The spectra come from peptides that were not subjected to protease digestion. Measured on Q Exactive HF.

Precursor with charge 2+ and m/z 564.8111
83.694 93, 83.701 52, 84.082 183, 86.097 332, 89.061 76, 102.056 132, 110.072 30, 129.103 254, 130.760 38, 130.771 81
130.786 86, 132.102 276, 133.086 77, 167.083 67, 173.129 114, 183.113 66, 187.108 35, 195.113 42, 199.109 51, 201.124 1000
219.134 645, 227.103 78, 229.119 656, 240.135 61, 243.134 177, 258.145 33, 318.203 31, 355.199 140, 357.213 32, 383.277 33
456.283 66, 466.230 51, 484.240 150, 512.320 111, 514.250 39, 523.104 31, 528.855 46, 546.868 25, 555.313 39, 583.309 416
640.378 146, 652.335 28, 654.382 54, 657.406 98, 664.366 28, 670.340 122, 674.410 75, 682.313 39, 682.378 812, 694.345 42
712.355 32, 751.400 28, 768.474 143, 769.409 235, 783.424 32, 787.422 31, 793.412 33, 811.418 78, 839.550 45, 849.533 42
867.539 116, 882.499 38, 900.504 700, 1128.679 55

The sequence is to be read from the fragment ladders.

The precursor's neutral mass is 1127.608 Da, given m/z 564.8111 and charge 2+.

y series, read from the C-terminus, starting from water plus a proton (19.018):
y1 132.102: +113.084 = L/I
y2 219.134: +87.032 = S
y3 318.203: +99.069 = V
y(n) 674.410: +356.207 = an unassigned stretch
y(n) 900.504: +226.094 = a gap (could be E + P, in either order)
Beyond the last y ion, up to the whole peptide (MH+): 228.11 = a gap (could be D + L/I, or E + V, or M + P, in either order)

Starting from a proton (1.007), the b series reads from the N-terminus:
b2 229.119: +228.112 = a gap (could be D + L/I, or E + V, or M + P, in either order)
b(n) 583.309: +354.190 = an unassigned stretch
b(n) 712.355: +129.046 = E
b(n) 811.418: +99.063 = V
MH+ - H2O - last b ion: 299.19 = an unassigned stretch

Joining the ladders at b 583.309 and y 674.410: 128.10 = K

These steps get as far as [gap 228.112][gap 226.094]KEVVSL, leaving the gaps open. I and L are not distinguished.

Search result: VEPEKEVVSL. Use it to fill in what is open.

VE weighs 228.111, for the gap of 228.112.
PE weighs 226.095, for the gap of 226.094.
The whole peptide comes to 1127.607 Da, against 1127.608 measured.

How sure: 99%
Peak assignments: 84.08 -> immonium K-17, 86.10 -> immonium L/I, 102.06 -> immonium E, 132.10 -> y1, 187.11 -> int VS, 199.11 -> int EP-28, 201.12 -> a2, 219.13 -> y2, 227.10 -> int EP, 229.12 -> b2, 240.14 -> int EK-18, 258.15 -> int EK, 318.20 -> y3, 355.20 -> int PEK, 357.21 -> int KEV, 456.28 -> int KEVV, 484.24 -> int EPEK, 555.31 -> a5, 583.31 -> b5, 674.41 -> y6, 682.38 -> int PEKEVV, 694.35 -> b6-18, 712.36 -> b6, 783.42 -> a7, 793.41 -> b7-18, 811.42 -> b7, 882.50 -> y8-18, 900.50 -> y8